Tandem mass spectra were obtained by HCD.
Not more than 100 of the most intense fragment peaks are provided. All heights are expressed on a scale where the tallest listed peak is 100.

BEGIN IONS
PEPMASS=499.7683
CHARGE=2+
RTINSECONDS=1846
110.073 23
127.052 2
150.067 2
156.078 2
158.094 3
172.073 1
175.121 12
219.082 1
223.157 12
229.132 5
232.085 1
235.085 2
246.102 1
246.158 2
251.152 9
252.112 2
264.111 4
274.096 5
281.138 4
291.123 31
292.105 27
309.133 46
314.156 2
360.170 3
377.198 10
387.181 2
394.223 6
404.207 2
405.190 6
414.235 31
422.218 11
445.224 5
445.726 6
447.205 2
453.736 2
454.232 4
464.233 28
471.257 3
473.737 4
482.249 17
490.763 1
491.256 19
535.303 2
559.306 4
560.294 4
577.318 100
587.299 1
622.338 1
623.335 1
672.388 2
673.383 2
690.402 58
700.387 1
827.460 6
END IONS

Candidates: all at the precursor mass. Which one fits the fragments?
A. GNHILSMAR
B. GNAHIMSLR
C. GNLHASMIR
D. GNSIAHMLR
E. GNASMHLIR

A, which is GNHILSMAR.

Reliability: firm
Peak assignments: y1 at 175.121; y2 at 246.158; y3 at 377.198; y4 at 464.233; y5 at 577.318; y6 at 690.402; y7 at 827.460; y7^2 at 414.235; y8^2 at 471.257; b2 at 172.073; b3 at 309.133; b4 at 422.218; b5 at 535.303; b6 at 622.338; y1-NH3 at 158.094; y2-NH3 at 229.132; y3-NH3 at 360.170; y4-NH3 at 447.205; y5-H2O at 559.306; y5-NH3 at 560.294; y6-H2O at 672.388; b3-H2O at 291.123; b3-NH3 at 292.105; b4-H2O at 404.207; b4-NH3 at 405.190; a3 at 281.138; a4 at 394.223; p-H2O^2 at 490.763; p-NH3^2 at 491.256; int(SM) at 219.082; int(HI-CO) at 223.157; int(HI) at 251.152; int(NH) at 252.112; immonium H at 110.073